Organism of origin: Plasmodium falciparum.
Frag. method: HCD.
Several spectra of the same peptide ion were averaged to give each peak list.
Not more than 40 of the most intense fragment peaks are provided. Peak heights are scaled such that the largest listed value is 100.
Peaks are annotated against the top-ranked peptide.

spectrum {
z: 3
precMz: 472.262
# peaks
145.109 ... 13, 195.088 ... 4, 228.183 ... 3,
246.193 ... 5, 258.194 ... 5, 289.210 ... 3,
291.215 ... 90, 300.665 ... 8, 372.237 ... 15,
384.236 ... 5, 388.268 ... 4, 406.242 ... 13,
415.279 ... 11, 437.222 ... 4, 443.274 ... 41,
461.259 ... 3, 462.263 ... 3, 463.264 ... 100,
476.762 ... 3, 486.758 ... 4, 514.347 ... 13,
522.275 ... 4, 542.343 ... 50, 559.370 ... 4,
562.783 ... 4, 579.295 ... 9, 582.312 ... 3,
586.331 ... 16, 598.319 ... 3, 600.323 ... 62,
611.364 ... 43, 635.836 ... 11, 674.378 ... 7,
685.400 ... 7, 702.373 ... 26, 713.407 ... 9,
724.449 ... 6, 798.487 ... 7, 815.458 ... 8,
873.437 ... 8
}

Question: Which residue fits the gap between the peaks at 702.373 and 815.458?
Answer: Difference 113.085, in line with leucine or isoleucine (L/I) (residue mass 113.084).

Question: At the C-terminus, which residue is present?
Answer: Lysine, i.e. K.

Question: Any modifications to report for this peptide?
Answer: Yes, the peptide carries an iTRAQ 4-plex tag on the N-terminus, carbamidomethylation on C5 and an iTRAQ 4-plex tag on K10.

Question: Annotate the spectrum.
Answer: y1+ +K[+144.1021] = 291.22, y2+ +D = 406.24, y3+ +G = 463.26, y4+ +H = 600.32, y4++ = 300.67, y5+ +I = 713.41, y6+ +C[+57.0215] = 873.44, y6++ = 437.22, y7++ +V = 486.76, y8++ +A = 522.28, y9++ +N = 579.30, b1+ +[+144.1021]-L = 258.19, b2+ +N = 372.24, b3+ +A = 443.27, b4+ +V = 542.34, b5+ +C[+57.0215] = 702.37, b6+ +I = 815.46, b7++ +H = 476.76, b9++ +GD = 562.78, y4-H2O+ = 582.31, a3+ = 415.28, a4+ = 514.35, a5+ = 674.38, internal HG = 195.09, cleaved tag = 145.11

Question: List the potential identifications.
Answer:
#1 [+144.1021]-LNAVC[+57.0215]IHGDK[+144.1021]	almost certain, 99%